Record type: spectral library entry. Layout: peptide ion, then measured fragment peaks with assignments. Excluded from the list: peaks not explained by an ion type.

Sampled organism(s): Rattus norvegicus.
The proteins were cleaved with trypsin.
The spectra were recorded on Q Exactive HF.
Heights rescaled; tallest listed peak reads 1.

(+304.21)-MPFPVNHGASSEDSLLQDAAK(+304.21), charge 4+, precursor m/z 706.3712
(110.0713 0.05) imm. H
(159.0765 0.02) int AS
(187.0714 0.02) int DA
(216.0979 0.01) int GAS
(242.1501 0.05) int LQ
(244.0929 0.09) int QD
(305.2147 0.04) cleaved tag
(315.1302 0.03) int QDA
(357.1771 0.06) int LQD
(408.2604 0.03) a1
(436.2551 0.26) b1
(451.3201 0.44) y1
(522.3574 0.48) y2
(593.3946 0.25) y3
(652.3820 0.03) a3
(680.3766 0.21) b3
(690.4105 0.02) y4-H2O
(692.3539 0.01) int PFPVNH
(708.4216 0.33) y4
(777.4298 0.02) b4
(818.4697 0.08) y5-H2O
(819.4541 0.09) y5-NH3
(836.4789 0.13) y5
(848.5030 0.02) a5
(876.4974 0.08) b5
(949.5637 0.02) y6
(990.5404 0.13) b6
(1099.6046 0.04) a7
(1127.5997 0.13) b7
(1184.6205 0.13) b8
(1227.6633 0.02) a9
(1238.6313 0.01) b9-NH3
(1255.6584 0.20) b9
(1314.6945 0.01) a10
(1324.6796 0.05) b10-H2O
(1342.6910 0.11) b10
(1401.7275 0.02) a11
(1411.7109 0.08) b11-H2O
(1429.7223 0.05) b11
(1530.7721 0.02) a12
(1540.7526 0.09) b12-H2O
(1558.7644 0.16) b12
(1655.7727 0.08) b13-H2O
(1673.7921 0.62) b13
(1732.8292 0.16) a14
(1742.8124 1.00) b14-H2O
(1760.8235 0.90) b14
(1845.9126 0.21) a15
(1855.8970 0.44) b15-H2O
(1873.9081 0.33) b15
(1958.9976 0.02) a16
(1968.9797 0.02) b16-H2O
(1986.9923 0.08) b16
(2230.0781 0.02) b18
Posterior probability: 99%

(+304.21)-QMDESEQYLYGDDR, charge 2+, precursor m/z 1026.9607
(112.0868 0.05) imm. R-NH3
(136.0757 0.15) imm. Y
(158.0924 0.07) y1-NH3
(175.1189 0.74) y1
(273.1194 0.08) y2-NH3
(290.1460 1.00) y2
(305.2144 0.21) cleaved tag
(388.1462 0.04) y3-NH3
(405.1734 0.04) y3
(405.2780 0.11) a1
(433.2730 0.40) b1
(445.1679 0.06) y4-NH3
(451.1459 0.04) int YGDD
(462.1946 0.12) y4
(564.3135 0.11) b2
(608.2313 0.09) y5-NH3
(625.2575 0.17) y5
(679.3408 0.40) b3
(738.3416 0.16) y6
(780.3882 0.06) a4
(808.3830 0.26) b4
(877.4047 0.04) b5-H2O
(895.4151 0.14) b5
(901.4050 0.15) y7
(996.4669 0.04) a6
(1012.4377 0.06) y8-NH3
(1024.4581 0.26) b6
(1029.4637 0.26) y8
(1124.5255 0.05) a7
(1152.5167 0.38) b7
(1158.5084 0.08) y9
(1245.5389 0.38) y10
(1356.5691 0.15) y11-H2O
(1374.5814 0.79) y11
(1428.6638 0.18) b9
(1489.6085 0.23) y12
(1591.7302 0.06) b10
(1602.6371 0.09) y13-H2O
(1620.6488 0.37) y13
(1763.7737 0.12) b12
Posterior probability: 99%

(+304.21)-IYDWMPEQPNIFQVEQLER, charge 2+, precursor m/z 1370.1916
(120.0810 0.02) imm. F
(159.0916 0.02) imm. W
(175.1190 0.12) y1
(212.1031 0.02) int PN
(227.1028 0.02) int PE
(304.1618 0.02) y2
(305.2147 0.17) cleaved tag
(325.1870 0.02) int PNI
(355.1615 0.05) int PEQ
(390.3039 0.19) a1
(417.2456 0.02) y3
(418.2988 0.43) b1
(545.3044 0.10) y4
(553.3674 0.03) a2
(581.3618 0.15) b2
(600.3146 0.03) int PNIFQ
(674.3471 0.07) y5
(679.3424 0.02) int PEQPNI
(696.3894 0.86) b3
(699.3797 0.02) int PNIFQV
(773.4152 0.06) y6
(854.4744 0.19) a4
(882.4683 0.57) b4
(884.4515 0.05) y7-NH3
(901.4752 0.06) y7
(985.5150 0.10) a5
(995.4977 0.02) b5-H2O
(1013.5093 0.63) b5
(1048.5413 0.12) y8
(1161.6265 0.05) y9
(1239.6073 0.08) b7
(1258.6472 0.04) y10-NH3
(1275.6719 0.03) y10
(1339.6691 0.03) a8
(1355.6888 0.02) y11-NH3
(1367.6643 0.14) b8
(1372.7235 0.52) y11
(1483.7587 0.06) y12-NH3
(1500.7830 0.17) y12
(1578.7573 0.01) b10
(1611.8040 0.01) y13-H2O
(1629.8197 0.06) y13
(1691.8433 0.03) b11
(1709.8545 0.07) y14-NH3
(1726.8772 1.00) y14
(1839.8979 0.02) y15-H2O
(1857.9177 0.19) y15
(2043.9961 0.27) y16
(2159.0247 0.05) y17
(2322.0889 0.07) y18
Posterior probability: 99%

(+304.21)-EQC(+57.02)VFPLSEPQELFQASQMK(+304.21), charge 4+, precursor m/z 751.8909
(120.0808 0.85) imm. F
(183.1492 0.13) int PL-CO
(198.1238 0.02) int PQ-CO
(211.1442 0.09) int PL
(216.0980 0.05) int SQ
(226.1187 0.16) int PQ
(245.1286 0.02) int FP
(258.1072 0.06) int QE
(276.1344 0.09) int FQ
(280.1653 0.07) int PLS-H2O
(298.1764 0.08) int PLS
(305.2147 0.07) cleaved tag
(337.1505 0.04) int EPQ-H2O
(355.1614 0.28) int EPQ
(427.2178 0.09) int PLSE
(434.2571 0.15) b1
(451.3202 0.60) y1
(468.2455 0.18) int PQEL
(534.3212 0.03) a2
(562.3157 0.34) b2
(582.3607 0.57) y2
(615.3141 0.08) int PQELF
(652.3310 0.04) int PLSEPQ
(692.4092 0.05) y3-H2O
(693.3931 0.11) y3-NH3
(694.3517 0.10) a3
(710.4203 0.17) y3
(722.3467 0.89) b3
(743.3727 0.06) int PQELFQ
(780.4277 0.03) y4-NH3
(793.4201 0.22) a4
(797.4529 0.43) y4
(821.4149 1.00) b4
(850.4750 0.03) y5-H2O
(851.4619 0.03) y5-NH3
(868.4888 0.33) y5
(940.4896 0.11) a5
(968.4837 0.87) b5
(978.5366 0.04) y6-H2O
(979.5204 0.07) y6-NH3
(996.5474 0.17) y6
(1065.5363 0.02) b6
(1143.6165 0.20) y7
(1178.6211 0.07) b7
(1256.7000 0.08) y8
(1265.6525 0.03) b8
(1376.6854 0.03) b9-H2O
(1385.7441 0.05) y9
(1394.6963 0.13) b9
(1610.8540 0.21) y11
(2037.0660 0.06) y15
Posterior probability: 99%